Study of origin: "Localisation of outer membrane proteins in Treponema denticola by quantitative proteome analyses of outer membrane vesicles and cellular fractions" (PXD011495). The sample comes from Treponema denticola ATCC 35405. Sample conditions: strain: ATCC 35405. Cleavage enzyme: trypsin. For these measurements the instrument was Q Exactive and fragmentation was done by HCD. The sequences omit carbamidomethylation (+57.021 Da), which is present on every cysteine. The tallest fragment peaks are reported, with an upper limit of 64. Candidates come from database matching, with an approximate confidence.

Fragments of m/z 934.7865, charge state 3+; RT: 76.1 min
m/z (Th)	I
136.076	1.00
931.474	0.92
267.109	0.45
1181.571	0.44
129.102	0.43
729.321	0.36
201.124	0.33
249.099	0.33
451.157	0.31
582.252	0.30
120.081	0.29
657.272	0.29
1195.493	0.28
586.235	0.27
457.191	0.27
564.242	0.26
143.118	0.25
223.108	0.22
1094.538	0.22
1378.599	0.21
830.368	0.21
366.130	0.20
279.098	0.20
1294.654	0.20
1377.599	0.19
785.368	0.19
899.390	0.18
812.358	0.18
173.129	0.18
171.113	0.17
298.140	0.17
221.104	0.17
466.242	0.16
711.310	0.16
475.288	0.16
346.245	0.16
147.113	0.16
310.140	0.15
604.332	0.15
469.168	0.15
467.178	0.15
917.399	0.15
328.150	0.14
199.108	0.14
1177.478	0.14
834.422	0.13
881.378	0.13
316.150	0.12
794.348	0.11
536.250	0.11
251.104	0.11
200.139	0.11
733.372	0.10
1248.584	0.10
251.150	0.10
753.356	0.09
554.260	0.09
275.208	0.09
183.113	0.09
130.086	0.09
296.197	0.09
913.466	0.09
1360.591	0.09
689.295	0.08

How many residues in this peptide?
It contains 24 residues.

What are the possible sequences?
EHSDLFTSYDLSLLSYPTEEEAKK
Estimated confidence: high

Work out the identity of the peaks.
147.113	y1
275.208	y2
346.245	y3
475.288	y4
604.332	y5
733.372	y6
834.422	y7
931.474	y8
466.242	y8(2+)
1094.538	y9
1181.571	y10
1294.654	y11
267.109	b2
469.168	b4
582.252	b5
729.321	b6
830.368	b7
917.399	b8
1195.493	b10
129.102	y1-H2O
130.086	y1-NH3
913.466	y8-H2O
249.099	b2-H2O
451.157	b4-H2O
564.242	b5-H2O
711.310	b6-H2O
812.358	b7-H2O
899.390	b8-H2O
1177.478	b10-H2O
1377.599	b12-H2O
554.260	a5
171.113	internal PT-CO
173.129	internal LS-CO
183.113	internal LS-H2O
199.108	internal PT
200.139	internal AK
201.124	internal LS
223.108	internal SY-CO
251.104	internal SY
279.098	internal YD
298.140	internal SDL-H2O
310.140	internal PTE-H2O
316.150	internal SDL
328.150	internal PTE
366.130	internal SYD
457.191	internal PTEE
467.178	internal TSYD
586.235	internal PTEEE
657.272	internal PTEEEA
120.081	imm F
136.076	imm Y
1378.599	b12-H2O iso1

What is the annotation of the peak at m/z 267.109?
The annotation at m/z 267.109 is b2, which stands for the first 2 residues (EH), charge 1+.

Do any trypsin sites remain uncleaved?
1 skipped, after K23.

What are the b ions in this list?
b2, b4, b5, b6, b7, b8 and b10.